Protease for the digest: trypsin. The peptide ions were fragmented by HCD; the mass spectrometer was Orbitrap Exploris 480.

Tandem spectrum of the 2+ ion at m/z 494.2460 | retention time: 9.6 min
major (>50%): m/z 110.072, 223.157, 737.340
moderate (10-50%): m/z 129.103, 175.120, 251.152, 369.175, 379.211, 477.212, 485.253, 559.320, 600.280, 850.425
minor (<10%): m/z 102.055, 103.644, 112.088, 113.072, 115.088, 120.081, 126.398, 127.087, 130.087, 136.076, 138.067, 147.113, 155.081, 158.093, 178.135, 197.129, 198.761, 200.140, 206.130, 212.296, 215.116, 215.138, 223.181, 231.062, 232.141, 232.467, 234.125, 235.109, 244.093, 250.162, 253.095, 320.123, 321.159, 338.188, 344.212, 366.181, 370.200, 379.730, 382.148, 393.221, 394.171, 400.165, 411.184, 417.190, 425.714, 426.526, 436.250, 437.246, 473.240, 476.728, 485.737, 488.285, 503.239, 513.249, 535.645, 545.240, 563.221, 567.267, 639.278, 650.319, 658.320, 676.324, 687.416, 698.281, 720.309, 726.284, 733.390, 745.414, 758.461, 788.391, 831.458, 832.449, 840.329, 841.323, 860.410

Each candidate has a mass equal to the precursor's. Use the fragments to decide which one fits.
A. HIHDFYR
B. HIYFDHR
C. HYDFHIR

The answer is A.

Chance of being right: 0.99
Peaks accounted for: imm(H) (110.072) | imm(R-NH3) (112.088) | imm(F) (120.081) | imm(Y) (136.076) | y1-NH3 (158.093) | y1 (175.120) | a2 (223.157) | b2 (251.152) | int. HD (253.095) | y2-NH3 (321.159) | y2 (338.188) | int. IHD (366.181) | y5++ (369.175) | b3-H2O (370.200) | int. HDF (400.165) | y6++ (425.714) | y3 (485.253) | prec-NH3++ (485.737) | b4 (503.239) | int. IHDF (513.249) | y4 (600.280) | y5-NH3 (720.309) | y5 (737.340) | y6 (850.425)